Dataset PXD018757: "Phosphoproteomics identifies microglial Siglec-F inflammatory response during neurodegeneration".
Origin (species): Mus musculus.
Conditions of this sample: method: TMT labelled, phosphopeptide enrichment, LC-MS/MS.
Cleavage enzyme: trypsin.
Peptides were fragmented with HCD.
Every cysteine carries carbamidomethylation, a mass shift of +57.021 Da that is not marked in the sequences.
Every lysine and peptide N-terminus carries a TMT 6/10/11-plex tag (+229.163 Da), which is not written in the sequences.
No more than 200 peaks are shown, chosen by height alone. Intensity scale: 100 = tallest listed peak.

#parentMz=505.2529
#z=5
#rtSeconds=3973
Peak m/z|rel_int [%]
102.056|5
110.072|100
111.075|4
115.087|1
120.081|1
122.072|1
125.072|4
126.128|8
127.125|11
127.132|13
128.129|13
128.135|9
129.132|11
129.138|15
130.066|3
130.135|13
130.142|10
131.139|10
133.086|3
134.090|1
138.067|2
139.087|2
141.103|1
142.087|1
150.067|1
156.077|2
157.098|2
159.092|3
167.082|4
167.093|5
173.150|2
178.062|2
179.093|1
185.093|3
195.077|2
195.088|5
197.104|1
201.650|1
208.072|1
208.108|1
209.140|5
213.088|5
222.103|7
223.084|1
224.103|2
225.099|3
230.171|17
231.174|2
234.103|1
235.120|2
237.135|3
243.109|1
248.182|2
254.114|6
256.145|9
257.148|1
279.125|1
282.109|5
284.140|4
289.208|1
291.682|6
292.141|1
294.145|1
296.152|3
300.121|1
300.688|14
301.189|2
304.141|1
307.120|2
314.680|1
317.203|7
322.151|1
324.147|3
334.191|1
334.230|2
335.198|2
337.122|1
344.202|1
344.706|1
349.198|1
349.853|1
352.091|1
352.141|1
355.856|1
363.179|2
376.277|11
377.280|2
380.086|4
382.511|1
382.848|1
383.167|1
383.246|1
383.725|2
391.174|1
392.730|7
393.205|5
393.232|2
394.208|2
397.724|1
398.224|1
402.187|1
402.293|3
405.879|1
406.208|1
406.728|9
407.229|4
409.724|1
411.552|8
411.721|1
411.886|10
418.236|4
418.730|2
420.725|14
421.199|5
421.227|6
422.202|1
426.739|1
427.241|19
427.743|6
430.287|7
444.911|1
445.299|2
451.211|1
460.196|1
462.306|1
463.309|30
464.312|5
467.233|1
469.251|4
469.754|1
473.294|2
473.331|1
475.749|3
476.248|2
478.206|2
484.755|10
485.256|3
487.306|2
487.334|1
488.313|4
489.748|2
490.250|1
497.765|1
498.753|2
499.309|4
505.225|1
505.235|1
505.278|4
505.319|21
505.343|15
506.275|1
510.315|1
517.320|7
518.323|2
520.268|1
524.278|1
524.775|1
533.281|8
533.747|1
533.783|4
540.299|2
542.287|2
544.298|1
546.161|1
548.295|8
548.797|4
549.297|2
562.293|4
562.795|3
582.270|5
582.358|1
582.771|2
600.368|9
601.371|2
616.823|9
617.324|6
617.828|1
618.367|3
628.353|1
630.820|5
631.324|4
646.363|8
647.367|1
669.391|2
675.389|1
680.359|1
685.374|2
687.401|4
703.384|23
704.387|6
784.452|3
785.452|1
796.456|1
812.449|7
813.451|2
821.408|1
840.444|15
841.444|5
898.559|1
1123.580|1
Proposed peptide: SISEGHPWHVPDS[Phospho]PSHSK
Certainty: 0.98
Modifications: phosphorylation on S13; Theoretical neutral mass: 2521.2157 Da; Bond coverage: 16 of 17; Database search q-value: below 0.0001; Protein's organism: Mus musculus; Measured neutral mass: 2521.228 Da; Order not fixed by the main ion series: D12-S13
Annotation: [(110.072, "imm. H"), (463.309, "y2"), (703.384, "b5"), (427.241, "y6-H3PO4 2+"), (230.171, "cleaved tag"), (840.444, "b6"), (129.138, "reporter ion"), (300.688, "y3 2+"), (420.725, "b6 2+"), (127.132, "reporter ion"), (128.129, "reporter ion"), (130.135, "reporter ion"), (376.277, "y1"), (127.125, "reporter ion"), (129.132, "reporter ion"), (131.139, "reporter ion"), (484.755, "y7-H3PO4 2+"), (130.142, "reporter ion"), (128.135, "reporter ion"), (600.368, "y3"), (256.145, "internal-PW-CO"), (646.363, "b4"), (126.128, "reporter ion"), (533.281, "y8-H3PO4 2+"), (317.203, "b1"), (812.449, "a6"), (517.320, "b3"), (392.730, "y5 2+"), (430.287, "b2"), (704.387, "b5 M+1"), (291.682, "y3-H2O 2+"), (421.227, "b6 2+ M+1"), (427.743, "y6-H3PO4 2+ M+1"), (617.324, "internal-PWHVP"), (582.270, "y8 2+"), (421.199, "internal-HPW"), (464.312, "y2 M+1"), (209.140, "internal-HV-CO"), (841.444, "b6 M+1"), (167.093, "internal-GH-CO"), (102.056, "imm. E"), (213.088, "internal-PD"), (195.088, "internal-GH"), (630.820, "b9 2+"), (111.075, "imm. H M+1"), (469.251, "b7 2+"), (533.783, "y8-H3PO4 2+ M+1"), (687.401, "y4"), (562.293, "b8 2+"), (284.140, "internal-PW"), (380.086, "internal-PDS[Phospho]"), (167.082, "internal-PS-H2O"), (631.324, "b9 2+ M+1"), (499.309, "b3-H2O"), (485.256, "y7-H3PO4 2+ M+1"), (618.367, "a4"), (237.135, "internal-HV"), (402.293, "a2"), (185.093, "internal-PS"), (296.152, "internal-WH-CO"), (562.795, "b8 2+ M+1"), (324.147, "internal-WH"), (784.452, "y5"), (159.092, "imm. W"), (225.099, "internal-SH"), (383.725, "y5-H2O 2+"), (669.391, "y4-H2O"), (601.371, "y3 M+1"), (393.232, "y5 2+ M+1"), (582.771, "y8 2+ M+1"), (301.189, "y3 2+ M+1"), (445.299, "y2-H2O"), (231.174, "cleaved tag M+1"), (377.280, "y1 M+1"), (518.323, "b3 M+1"), (685.374, "b5-H2O"), (813.451, "a6 M+1"), (235.120, "internal-HP"), (335.198, "y4-H2O 2+"), (157.098, "internal-PS-CO"), (647.367, "b4 M+1"), (352.091, "internal-S[Phospho]PS"), (680.359, "b10 2+"), (675.389, "a5"), (469.754, "b7 2+ M+1"), (334.191, "internal-HVP"), (257.148, "internal-PW-CO M+1"), (289.208, "a1"), (628.353, "b4-H2O"), (520.268, "internal-PWHV"), (344.202, "y4 2+"), (422.202, "internal-HPW M+1"), (304.141, "internal-PSH-H2O"), (533.747, "y7 2+"), (582.358, "y3-H2O"), (292.141, "internal-GHP"), (785.452, "y5 M+1"), (322.151, "internal-PSH"), (411.721, "b6-H2O 2+"), (1123.580, "b8"), (197.104, "internal-SH-CO")]